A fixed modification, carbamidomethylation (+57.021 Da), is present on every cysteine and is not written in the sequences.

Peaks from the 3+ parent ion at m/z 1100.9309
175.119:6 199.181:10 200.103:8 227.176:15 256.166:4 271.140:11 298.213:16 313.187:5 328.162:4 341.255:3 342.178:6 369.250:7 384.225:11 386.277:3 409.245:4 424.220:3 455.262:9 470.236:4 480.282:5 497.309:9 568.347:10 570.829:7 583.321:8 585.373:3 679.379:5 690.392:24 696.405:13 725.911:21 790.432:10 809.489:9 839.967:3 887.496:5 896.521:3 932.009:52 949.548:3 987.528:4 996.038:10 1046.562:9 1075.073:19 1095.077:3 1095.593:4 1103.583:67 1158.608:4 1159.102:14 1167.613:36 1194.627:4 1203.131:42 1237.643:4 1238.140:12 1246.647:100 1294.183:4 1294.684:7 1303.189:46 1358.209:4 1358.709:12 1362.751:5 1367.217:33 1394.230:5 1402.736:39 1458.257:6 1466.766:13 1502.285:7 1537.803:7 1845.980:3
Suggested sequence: ILAAQAQLSAQGGTQPSVEAPAAPRPTATQLTR, probability 99%
PTMs: none
Intensity explained: 94%
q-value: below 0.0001
Protein: Mitochondrial glutamate carrier 1 (Slc25a22, G3I3H0)
Location: 143-175
Marked peaks:
175.119 6 y1
199.181 10 a2
200.103 8 int(AQ)
227.176 15 b2
256.166 4 int(LAA)
271.140 11 int(AAQ)
298.213 16 b3
313.187 5 int(AQL)
328.162 4 int(QAQ)
341.255 3 a4
342.178 6 int(AAQA)
369.250 7 b4
384.225 11 int(LAAQ)
386.277 3 ?
409.245 4 ?
424.220 3 ?
455.262 9 ?
470.236 4 ?
480.282 5 b5-NH3
497.309 9 b5
568.347 10 b6
570.829 7 y10²⁺
583.321 8 ?
585.373 3 ?
679.379 5 b7-NH3
690.392 24 y13²⁺
696.405 13 b7
725.911 21 y14²⁺
790.432 10 ?
809.489 9 b8
839.967 3 y16²⁺
887.496 5 y8
896.521 3 b9
932.009 52 y18²⁺
949.548 3 b10-H2O
987.528 4 y19-NH3²⁺
996.038 10 y19²⁺
1046.562 9 y20²⁺
1075.073 19 y21²⁺
1095.077 3 y22-NH3²⁺
1095.593 4 ?
1103.583 67 y22²⁺
1158.608 4 y23-H2O²⁺
1159.102 14 y23-NH3²⁺
1167.613 36 y23²⁺
1194.627 4 y24-NH3²⁺
1203.131 42 y24²⁺
1237.643 4 y25-H2O²⁺
1238.140 12 y25-NH3²⁺
1246.647 100 y25²⁺
1294.183 4 y26-H2O²⁺
1294.684 7 y26-NH3²⁺
1303.189 46 y26²⁺
1358.209 4 y27-H2O²⁺
1358.709 12 y27-NH3²⁺
1362.751 5 y13-NH3
1367.217 33 y27²⁺
1394.230 5 y28-NH3²⁺
1402.736 39 y28²⁺
1458.257 6 y29-NH3²⁺
1466.766 13 y29²⁺
1502.285 7 y30²⁺
1537.803 7 y31²⁺
1845.980 3 y18-NH3

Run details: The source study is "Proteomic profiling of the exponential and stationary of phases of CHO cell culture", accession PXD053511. The sample was taken from Cricetulus griseus. The sample: strain: CHO-K1GS (non-antibody producing); material: cell pellet; medium: CD FortiCHO with 4 mM L-glutamine; treatment: cycloheximide before harvest; dose: 100 µg/ml for 5 min; time: 96 h (exponential phase). Digestion: trypsin. Tandem mass spectra were obtained on Orbitrap Eclipse by means of HCD fragmentation.